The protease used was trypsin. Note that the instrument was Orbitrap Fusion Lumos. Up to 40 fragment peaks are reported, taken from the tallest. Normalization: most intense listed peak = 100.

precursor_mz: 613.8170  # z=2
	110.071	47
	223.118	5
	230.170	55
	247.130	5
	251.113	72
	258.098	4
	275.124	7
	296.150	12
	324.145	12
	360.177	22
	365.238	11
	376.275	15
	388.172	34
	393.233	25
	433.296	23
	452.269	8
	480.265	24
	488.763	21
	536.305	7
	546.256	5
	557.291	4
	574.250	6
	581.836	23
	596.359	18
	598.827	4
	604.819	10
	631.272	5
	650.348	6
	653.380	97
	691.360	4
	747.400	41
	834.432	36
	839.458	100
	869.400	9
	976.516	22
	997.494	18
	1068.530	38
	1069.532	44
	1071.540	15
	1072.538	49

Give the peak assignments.
376.275 y1 +K[TMT6plex] | 433.296 y2 +G | 596.359 y3 +Y | 653.380 y4 +G | 839.458 y5 +W | 976.516 y6 +H | 488.763 y6^2+ | 557.291 y7^2+ +H | 251.113 b2 +[Acetyl]-AH | 388.172 b3 +H | 574.250 b4 +W | 631.272 b5 +G | 223.118 a2 | 360.177 a3 | 546.256 a4 | 247.130 internal HH-CO | 275.124 internal HH | 296.150 internal HW-CO | 324.145 internal HW | 110.071 Imm-H | 230.170 intact tag

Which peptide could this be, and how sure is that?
{"[Acetyl]-AHHWGYGK[TMT6plex]": 0.99}

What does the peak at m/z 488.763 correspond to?
mz=488.763; ion=y6^2+; description=the last 6 residues (HWGYGK), charge 2+

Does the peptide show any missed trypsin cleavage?
The peptide contains none.

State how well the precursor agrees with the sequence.
Against the calculated m/z of 613.8170, the error is -0.1 ppm.